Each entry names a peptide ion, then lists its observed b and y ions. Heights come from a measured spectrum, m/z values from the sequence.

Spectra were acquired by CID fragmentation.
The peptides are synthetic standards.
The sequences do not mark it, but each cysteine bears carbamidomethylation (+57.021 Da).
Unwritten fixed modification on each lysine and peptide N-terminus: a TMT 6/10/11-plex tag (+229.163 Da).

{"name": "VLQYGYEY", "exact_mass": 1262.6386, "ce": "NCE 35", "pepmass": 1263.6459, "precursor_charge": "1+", "peak_list": [[1082.572,100,"b7+"],[953.529,52,"b6+"],[570.381,39,"b3+"],[790.466,33,"b5+"],[733.445,31,"b4+"],[442.323,14,"b2+"],[694.272,3,"y5+"],[935.415,3,"y7+"],[822.330,1,"y6+"]]}

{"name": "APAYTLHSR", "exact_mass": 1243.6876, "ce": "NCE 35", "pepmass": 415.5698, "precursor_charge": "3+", "peak_list": [[399.210,100,"y3+"],[469.297,60,"b3+"],[512.294,45,"y4+"],[632.361,43,"b4+"],[613.342,33,"y5+"],[733.408,26,"b5+"],[388.706,24,"y6++"],[262.151,23,"y2+"],[307.174,21,"y5++"],[200.109,19,"y3++"],[398.260,17,"b2+"],[256.651,15,"y4++"],[301.207,10,"b1+"],[492.279,9,"b7++"],[175.119,8,"y1+"],[846.492,8,"b6+"],[472.751,6,"y8++"],[847.442,5,"y7+"],[535.795,4,"b8++"],[776.405,2,"y6+"],[131.579,1,"y2++"]]}

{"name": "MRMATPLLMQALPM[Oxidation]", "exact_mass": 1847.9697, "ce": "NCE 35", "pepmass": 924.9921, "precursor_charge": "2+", "peak_list": [[793.943,100,"b12++"],[737.401,77,"b11++"],[1586.878,34,"b12+"],[701.882,28,"b10++"],[1143.658,8,"b8+"],[637.853,7,"b9++"],[820.437,7,"b5+"],[1274.698,7,"b9+"],[842.469,6,"b13++"],[1473.794,6,"b11+"],[1030.574,4,"b7+"],[1402.757,4,"b10+"],[263.106,3,"y2+"],[572.333,3,"b8++"],[719.389,3,"b4+"],[1029.547,2,"y9+"],[376.190,1,"y3+"],[515.791,1,"b7++"],[819.410,1,"y7+"]]}

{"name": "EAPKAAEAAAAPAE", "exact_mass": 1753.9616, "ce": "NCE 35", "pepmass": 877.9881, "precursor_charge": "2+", "peak_list": [[720.417,100,"b11++"],[684.898,55,"b10++"],[649.379,30,"b9++"],[1439.826,14,"b11+"],[804.461,13,"b13++"],[578.342,10,"b7++"],[613.861,9,"b8++"],[1368.789,6,"b10+"],[316.150,5,"y3+"],[768.943,4,"b12++"],[614.840,3,"y11++"],[1297.752,3,"b9+"],[359.213,2,"b1+"],[387.187,2,"y4+"],[430.250,2,"b2+"],[1155.677,2,"b7+"],[1226.714,2,"b8+"],[600.299,1,"y7+"],[1026.635,1,"b6+"],[1325.726,1,"y12+"]]}

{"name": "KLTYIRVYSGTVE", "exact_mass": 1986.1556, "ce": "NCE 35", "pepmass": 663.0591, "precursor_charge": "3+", "peak_list": [[871.024,100,"b11++"],[920.558,34,"b12++"],[820.500,9,"b10++"],[617.408,8,"b6++"],[748.474,8,"b8++"],[644.333,7,"y11++"],[401.284,5,"b3++"],[482.815,5,"b4++"],[593.809,5,"y10++"],[791.990,5,"b9++"],[247.129,4,"y2+"],[587.428,4,"b1+"],[294.218,3,"b1++"],[539.357,3,"b5++"],[1186.610,3,"y10+"],[350.760,2,"b2++"],[910.463,2,"y8+"],[1023.547,2,"y9+"],[666.942,1,"b7++"],[700.512,1,"b2+"],[801.560,1,"b3+"],[1287.658,1,"y11+"],[1400.742,1,"y12+"]]}

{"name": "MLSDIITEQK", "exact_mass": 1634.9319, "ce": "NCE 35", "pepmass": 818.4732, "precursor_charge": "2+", "peak_list": [[676.354,100,"b4+"],[960.593,64,"y6+"],[734.425,43,"y4+"],[789.438,31,"b5+"],[847.509,31,"y5+"],[902.522,30,"b6+"],[1162.652,28,"y8+"],[504.334,24,"y2+"],[1275.736,21,"y9+"],[361.211,18,"b1+"],[474.295,16,"b2+"],[1132.612,16,"b8+"],[633.377,14,"y3+"],[1075.620,13,"y7+"],[376.276,11,"y1+"],[561.327,9,"b3+"],[1003.570,9,"b7+"],[1260.671,8,"b9+"]]}

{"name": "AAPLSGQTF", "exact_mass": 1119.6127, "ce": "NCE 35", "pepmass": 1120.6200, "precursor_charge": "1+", "peak_list": [[854.493,100,"b7+"],[749.383,90,"y7+"],[955.541,79,"b8+"],[820.420,43,"y8+"],[372.244,41,"b2+"],[582.381,41,"b4+"],[669.413,39,"b5+"],[726.435,24,"b6+"],[469.297,7,"b3+"],[539.246,3,"y5+"],[652.330,1,"y6+"]]}

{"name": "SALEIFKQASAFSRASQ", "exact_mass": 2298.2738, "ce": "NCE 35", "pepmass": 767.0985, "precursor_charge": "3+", "peak_list": [[630.366,100,"b4+"],[688.421,97,"b8++"],[835.465,79,"y13++"],[624.392,74,"b7++"],[723.940,68,"b9++"],[853.416,68,"y8+"],[924.453,61,"y9+"],[899.986,53,"y14++"],[802.974,50,"b11++"],[778.923,47,"y12++"],[743.450,45,"b5+"],[1052.512,45,"y10+"],[920.024,42,"b13++"],[695.347,39,"y6+"],[876.508,39,"b12++"],[501.323,34,"b3+"],[890.518,34,"b6+"],[992.047,34,"y16++"],[388.239,32,"b2+"],[956.528,32,"y15++"],[705.389,24,"y11++"],[1077.110,24,"b16++"],[998.075,21,"b14++"],[317.202,18,"b1+"],[548.279,18,"y5+"],[461.247,8,"y4+"],[1033.594,8,"b15++"],[1375.835,5,"b8+"],[1409.770,5,"y11+"],[1556.838,5,"y12+"],[462.730,3,"y9++"],[766.384,3,"y7+"],[1247.776,3,"b7+"]]}

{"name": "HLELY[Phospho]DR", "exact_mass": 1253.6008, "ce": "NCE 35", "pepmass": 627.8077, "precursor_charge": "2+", "peak_list": [[1080.496,100,"b6+"],[888.386,74,"y6+"],[609.356,67,"b3+"],[646.260,60,"y4+"],[367.229,53,"b1+"],[480.313,41,"b2+"],[722.440,30,"b4+"],[533.176,16,"y3+"],[540.752,14,"b6++"],[965.469,11,"b5+"],[483.238,7,"b5++"],[361.724,6,"b4++"],[775.302,4,"y5+"],[290.146,3,"y2+"],[175.119,2,"y1+"]]}

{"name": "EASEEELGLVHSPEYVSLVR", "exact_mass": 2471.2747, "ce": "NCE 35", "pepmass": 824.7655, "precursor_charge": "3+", "peak_list": [[962.531,100,"y8+"],[755.883,74,"b12++"],[1049.563,69,"y9+"],[712.367,63,"b11++"],[1186.621,61,"y10+"],[1187.599,60,"b9+"],[593.814,52,"y10++"],[1286.668,50,"b10+"],[804.409,37,"b13++"],[1074.515,37,"b8+"],[904.410,35,"b6+"],[999.997,21,"b16++"],[736.435,17,"y6+"],[868.931,15,"b14++"],[1017.494,14,"b7+"],[1285.690,14,"y11+"],[646.325,12,"b4+"],[775.367,12,"b5+"],[784.943,12,"y14++"],[643.349,11,"y11++"],[728.401,11,"y13++"],[1149.589,11,"b19++"],[474.303,10,"y4+"],[849.465,8,"y15++"],[913.986,6,"y16++"],[950.462,6,"b15++"],[1057.542,6,"y19++"],[433.243,5,"y7++"],[1100.055,5,"b18++"],[359.213,4,"b1+"],[573.372,4,"y5+"],[699.891,4,"y12++"],[865.478,4,"y7+"],[1022.023,4,"y18++"],[978.507,3,"y17++"],[368.721,2,"y6++"],[430.250,2,"b2+"],[517.282,2,"b3+"],[1455.795,2,"y13+"],[481.769,1,"y8++"],[1043.513,1,"b17++"],[1398.774,1,"y12+"]]}

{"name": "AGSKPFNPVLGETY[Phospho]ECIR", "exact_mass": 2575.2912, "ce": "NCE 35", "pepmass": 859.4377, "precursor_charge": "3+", "peak_list": [[580.845,100,"b7++"],[678.906,55,"b9++"],[828.480,47,"b12++"],[1107.418,46,"y8+"],[735.448,34,"b10++"],[629.371,33,"b8++"],[1220.502,30,"y9+"],[839.371,27,"y13++"],[820.306,25,"y5+"],[1416.623,19,"y11+"],[802.519,18,"b4+"],[1160.683,18,"b7+"],[763.958,16,"b11++"],[401.763,15,"b4++"],[921.354,14,"y6+"],[1201.597,13,"b17++"],[523.824,11,"b6++"],[448.234,6,"y3+"],[708.815,5,"y11++"],[1145.055,5,"b16++"],[301.207,4,"b1+"],[765.837,4,"y12++"],[879.004,4,"b13++"],[1046.640,4,"b6+"],[1050.396,4,"y7+"],[1065.040,4,"b15++"],[1066.526,4,"y15++"],[1110.042,4,"y16++"],[1138.553,4,"y17++"],[1319.570,4,"y10+"],[577.276,3,"y4+"],[610.755,3,"y9++"],[660.289,3,"y10++"],[1774.787,3,"y14+"],[358.229,2,"b2+"],[410.657,2,"y5++"],[445.261,2,"b3+"],[525.702,2,"y7++"],[887.897,2,"y14++"],[899.571,2,"b5+"],[1000.518,2,"b14++"],[1356.804,2,"b9+"],[1469.888,2,"b10+"],[1530.666,2,"y12+"],[450.289,1,"b5++"],[1257.736,1,"b8+"]]}